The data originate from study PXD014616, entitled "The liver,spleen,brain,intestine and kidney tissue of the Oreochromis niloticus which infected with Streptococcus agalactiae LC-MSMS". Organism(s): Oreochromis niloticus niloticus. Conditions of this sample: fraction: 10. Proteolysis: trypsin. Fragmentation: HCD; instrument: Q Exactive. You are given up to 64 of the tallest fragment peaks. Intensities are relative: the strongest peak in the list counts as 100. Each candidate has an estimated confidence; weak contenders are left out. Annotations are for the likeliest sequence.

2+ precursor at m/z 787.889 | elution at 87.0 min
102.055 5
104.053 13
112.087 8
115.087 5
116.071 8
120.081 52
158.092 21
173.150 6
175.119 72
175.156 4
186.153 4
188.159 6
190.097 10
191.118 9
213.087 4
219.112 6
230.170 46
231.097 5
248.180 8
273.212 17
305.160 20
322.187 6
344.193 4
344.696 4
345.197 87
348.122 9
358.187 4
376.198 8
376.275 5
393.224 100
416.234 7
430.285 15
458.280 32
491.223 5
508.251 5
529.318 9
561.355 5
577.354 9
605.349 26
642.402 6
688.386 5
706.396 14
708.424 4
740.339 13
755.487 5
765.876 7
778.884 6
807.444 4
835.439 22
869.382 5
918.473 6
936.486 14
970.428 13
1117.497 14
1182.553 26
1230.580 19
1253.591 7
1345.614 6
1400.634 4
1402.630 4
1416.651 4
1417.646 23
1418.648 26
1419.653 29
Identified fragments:
imm(E) 102.055
imm(M) 104.053
imm(R-NH3) 112.087
imm(F) 120.081
y1-NH3 158.092
y1 175.119
int(AF-CO) 191.118
int(TE-H2O) 213.087
int(AF) 219.112
whole tag 230.170
int(TE) 231.097
y2-NH3 305.160
y2 322.187
b1 345.197
int(TMD) 348.122
y3-NH3 376.198
y3 393.224
a2 430.285
b2 458.280
y4-NH3 491.223
y4 508.251
a3 577.354
b3 605.349
b4-H2O 688.386
b4 706.396
y6 740.339
precursor-H2O^2 778.884
a5 807.444
b5 835.439
y7 869.382
b6-H2O 918.473
b6 936.486
y8 970.428
y9 1117.497
b8 1182.553
y10 1230.580
b9 1253.591
ID: (tmt)-DLFTETMDAFR, probability 0.99
Formula: C67[13C]4H108N15[15N]O22S | Bond coverage: 10 of 10 | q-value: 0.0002 | Protein match: Myosin-9 (MYH9, A0A669EBV6) | Protein positions: 314-324 | Protein's organism: Oreochromis niloticus | Neutral mass: 1573.763 Da | Residues whose order the peaks leave open: none